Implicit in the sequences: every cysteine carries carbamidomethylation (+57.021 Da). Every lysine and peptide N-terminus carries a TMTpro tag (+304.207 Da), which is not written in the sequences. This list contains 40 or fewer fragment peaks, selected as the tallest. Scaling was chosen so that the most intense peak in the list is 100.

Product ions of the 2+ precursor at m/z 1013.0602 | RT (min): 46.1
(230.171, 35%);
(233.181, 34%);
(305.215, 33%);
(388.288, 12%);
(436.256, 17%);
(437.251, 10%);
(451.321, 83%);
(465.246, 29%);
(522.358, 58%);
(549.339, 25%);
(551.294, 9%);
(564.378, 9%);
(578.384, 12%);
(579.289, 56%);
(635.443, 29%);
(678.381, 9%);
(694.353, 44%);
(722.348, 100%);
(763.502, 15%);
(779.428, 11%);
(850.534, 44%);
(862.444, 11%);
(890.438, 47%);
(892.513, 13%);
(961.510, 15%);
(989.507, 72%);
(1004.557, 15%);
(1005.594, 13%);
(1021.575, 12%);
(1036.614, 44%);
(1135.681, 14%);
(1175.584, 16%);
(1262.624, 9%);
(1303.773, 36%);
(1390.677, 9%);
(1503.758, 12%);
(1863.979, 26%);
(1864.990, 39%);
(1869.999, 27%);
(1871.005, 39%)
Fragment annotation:
b3: 722.348
y1: 451.321
b6: 989.507
y2: 522.358
b2: 579.289
b5: 890.438
y6: 1036.614
y5: 850.534
a3: 694.353
y9: 1303.773
cleaved tag: 305.215
b1: 465.246
y3: 635.443
b7: 1175.584
a6: 961.510
y4: 763.502
y7: 1135.681
b10: 1503.758
a5: 862.444
a1: 437.251
b9: 1390.677
b8: 1262.624
a2: 551.294
Top hit: CNE[+14.0157]PAVWSQLAK
Confidence: good
Molecular formula: C78[13C]14H147N19[15N]4O25S
Mass error: +2.4 ppm
Taxon: Homo sapiens
Observed mass: 2024.106 Da
Order taken from the database: P4-A5

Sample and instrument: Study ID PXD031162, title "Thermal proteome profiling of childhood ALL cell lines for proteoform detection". This sample is of Homo sapiens origin. Peptides were produced with trypsin as the protease. Note that the data were acquired on Q Exactive HF with HCD fragmentation.